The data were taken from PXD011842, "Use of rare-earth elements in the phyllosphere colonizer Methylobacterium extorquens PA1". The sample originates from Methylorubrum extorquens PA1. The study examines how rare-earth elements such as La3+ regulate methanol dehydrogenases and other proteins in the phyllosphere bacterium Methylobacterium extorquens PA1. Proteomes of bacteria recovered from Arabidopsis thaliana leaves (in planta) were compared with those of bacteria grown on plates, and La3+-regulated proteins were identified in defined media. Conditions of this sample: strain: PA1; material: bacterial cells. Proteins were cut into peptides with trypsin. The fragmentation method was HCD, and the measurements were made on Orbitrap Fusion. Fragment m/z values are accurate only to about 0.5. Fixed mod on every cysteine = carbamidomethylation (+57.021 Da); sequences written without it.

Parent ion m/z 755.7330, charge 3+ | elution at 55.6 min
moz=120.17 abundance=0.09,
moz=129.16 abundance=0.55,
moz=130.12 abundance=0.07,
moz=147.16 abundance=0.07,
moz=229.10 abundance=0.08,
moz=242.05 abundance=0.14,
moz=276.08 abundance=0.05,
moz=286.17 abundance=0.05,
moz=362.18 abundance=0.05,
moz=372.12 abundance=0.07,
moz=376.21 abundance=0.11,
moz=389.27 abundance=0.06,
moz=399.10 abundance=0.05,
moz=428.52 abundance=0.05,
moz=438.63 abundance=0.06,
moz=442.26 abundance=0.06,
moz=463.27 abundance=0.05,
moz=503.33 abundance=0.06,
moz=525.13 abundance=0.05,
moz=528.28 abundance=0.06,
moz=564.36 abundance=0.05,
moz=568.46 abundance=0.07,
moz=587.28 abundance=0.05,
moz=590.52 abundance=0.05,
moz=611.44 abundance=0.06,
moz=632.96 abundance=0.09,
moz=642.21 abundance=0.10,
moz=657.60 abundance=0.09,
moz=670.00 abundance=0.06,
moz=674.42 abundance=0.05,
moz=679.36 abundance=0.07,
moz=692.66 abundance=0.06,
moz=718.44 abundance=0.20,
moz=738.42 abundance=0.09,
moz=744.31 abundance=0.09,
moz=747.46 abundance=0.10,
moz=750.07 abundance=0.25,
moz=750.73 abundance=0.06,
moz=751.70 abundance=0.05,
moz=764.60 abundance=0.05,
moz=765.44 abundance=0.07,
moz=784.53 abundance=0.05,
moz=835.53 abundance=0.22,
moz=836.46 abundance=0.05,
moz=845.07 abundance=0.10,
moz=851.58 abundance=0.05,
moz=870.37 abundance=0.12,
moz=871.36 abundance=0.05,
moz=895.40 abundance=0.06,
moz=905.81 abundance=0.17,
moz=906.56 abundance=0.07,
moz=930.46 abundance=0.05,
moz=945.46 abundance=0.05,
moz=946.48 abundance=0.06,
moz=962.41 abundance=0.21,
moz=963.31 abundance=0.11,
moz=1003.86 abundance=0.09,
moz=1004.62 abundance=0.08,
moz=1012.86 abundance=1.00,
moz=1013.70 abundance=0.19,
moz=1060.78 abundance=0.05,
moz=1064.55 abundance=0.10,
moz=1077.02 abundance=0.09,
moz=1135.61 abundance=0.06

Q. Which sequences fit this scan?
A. IKTLAGDRVTVEMSPYDLEK
ID confidence: 99%

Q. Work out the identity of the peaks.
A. 129.16 [y_1-18], 147.16 [y_1], 229.10 [b_4^2], 242.05 [b_2], 276.08 [y_2], 389.27 [y_3], 528.28 [b_10^2], 718.44 [y_19^3], 747.46 [y_6-17], 750.07 [parent-18^3], 851.58 [y_7], 870.37 [y_15^2], 905.81 [y_16^2], 962.41 [y_17^2], 1012.86 [y_18^2], 1077.02 [y_19^2]

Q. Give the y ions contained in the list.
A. y1, y2, y3, y7, y15, y16, y17, y18 and y19.